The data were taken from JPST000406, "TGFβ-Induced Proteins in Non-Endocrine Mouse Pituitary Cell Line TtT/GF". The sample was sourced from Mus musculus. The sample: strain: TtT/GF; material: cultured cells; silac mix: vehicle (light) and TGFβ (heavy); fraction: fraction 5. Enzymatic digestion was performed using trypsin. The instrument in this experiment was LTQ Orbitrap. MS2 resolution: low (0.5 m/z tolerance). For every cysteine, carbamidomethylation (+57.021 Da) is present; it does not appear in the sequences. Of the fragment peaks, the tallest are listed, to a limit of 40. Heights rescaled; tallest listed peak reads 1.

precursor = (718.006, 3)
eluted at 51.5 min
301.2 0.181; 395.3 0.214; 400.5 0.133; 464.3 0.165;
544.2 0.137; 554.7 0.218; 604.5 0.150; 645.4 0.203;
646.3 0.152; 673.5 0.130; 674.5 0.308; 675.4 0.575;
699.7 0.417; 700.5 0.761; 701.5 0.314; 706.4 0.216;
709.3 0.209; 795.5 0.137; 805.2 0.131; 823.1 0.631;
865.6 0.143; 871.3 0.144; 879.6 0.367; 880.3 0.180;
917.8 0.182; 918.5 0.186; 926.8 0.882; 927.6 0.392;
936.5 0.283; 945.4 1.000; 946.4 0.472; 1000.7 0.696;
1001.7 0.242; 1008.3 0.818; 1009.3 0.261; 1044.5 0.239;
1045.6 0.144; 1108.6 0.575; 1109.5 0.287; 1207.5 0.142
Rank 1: HYNEEGSQVYNDAHILEK[Label:13C(6)] (secure, 99%)
Molecular formula: C87[13C]6H136N26O33
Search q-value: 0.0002
Protein: Protein polybromo-1 (Pbrm1, Q8BSQ9)
Residues: 599-616
Species: Mus musculus
Observed mass: 2150.996 Da
Fragment ions: 395.3: y3+, 645.4: y5+, 1108.6: y9+, 554.7: y9++, 805.2: y14++, 926.8: y16++, 1008.3: y17++, 301.2: b2+, 544.2: b4+, 945.4: b8+, 1044.5: b9+, 1207.5: b10+, 823.1: b14++, 879.6: b15++, 1000.7: b17++, 604.5: y10++ or b10++, 946.4: b8+ isotope, 1045.6: b9+ isotope, 1109.5: y9+ isotope